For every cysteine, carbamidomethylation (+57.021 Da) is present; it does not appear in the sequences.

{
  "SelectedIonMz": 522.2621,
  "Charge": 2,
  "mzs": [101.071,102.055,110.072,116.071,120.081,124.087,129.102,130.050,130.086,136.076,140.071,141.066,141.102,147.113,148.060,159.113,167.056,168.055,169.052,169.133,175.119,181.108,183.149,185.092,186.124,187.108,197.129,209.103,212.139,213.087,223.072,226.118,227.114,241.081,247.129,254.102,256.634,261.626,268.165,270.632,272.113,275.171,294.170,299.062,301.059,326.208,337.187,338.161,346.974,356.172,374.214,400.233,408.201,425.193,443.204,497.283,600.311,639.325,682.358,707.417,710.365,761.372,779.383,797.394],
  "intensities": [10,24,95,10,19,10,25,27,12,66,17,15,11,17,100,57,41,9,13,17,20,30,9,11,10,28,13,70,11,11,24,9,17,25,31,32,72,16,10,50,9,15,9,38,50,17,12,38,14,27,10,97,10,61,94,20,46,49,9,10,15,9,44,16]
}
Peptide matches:
- HAFSPVASVE (prob. 0.99)
Modifications: none
Elemental formula: C47H70N12O15
Calculated mass: 1042.5084 Da
Precursor mass error: +1.2 ppm
Backbone bonds with an ion: 8 of 9
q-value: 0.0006
Source protein: Alpha-2-HS-glycoprotein (Ahsg, P24090)
Position in protein: 306-315
Precursor neutral mass: 1042.510 Da
Termini: one end was not made by the enzyme
Interpreted peaks:
| m/z | ion |
|---|---|
| 148.060 | y1 |
| 110.072 | imm H |
| 443.204 | b4 |
| 209.103 | b2 |
| 425.193 | b4-H2O |
| 159.113 | int(SV-CO) |
| 270.632 | b5++ |
| 639.325 | b6 |
| 779.383 | b8-H2O |
| 338.161 | b3-H2O |
| 247.129 | y2 |
| 181.108 | a2 |
| 187.108 | int(SV) |
| 356.172 | b3 |
| 130.050 | y1-H2O |
| 102.055 | imm E |
| 120.081 | imm F |
| 169.133 | int(PV-CO) |
| 261.626 | b5-H2O++ |
| 797.394 | b8 |
| 710.365 | b7 |
| 197.129 | int(PV) |
| 185.092 | int(SP) |
| 268.165 | int(PVA) |

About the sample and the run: organism=Rattus norvegicus. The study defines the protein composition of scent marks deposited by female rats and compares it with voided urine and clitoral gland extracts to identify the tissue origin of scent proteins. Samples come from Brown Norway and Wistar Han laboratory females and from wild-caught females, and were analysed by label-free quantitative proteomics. Sample conditions: method: nanoLC-MS/MS, data-dependent acquisition, label-free. Protein digestion was performed with trypsin.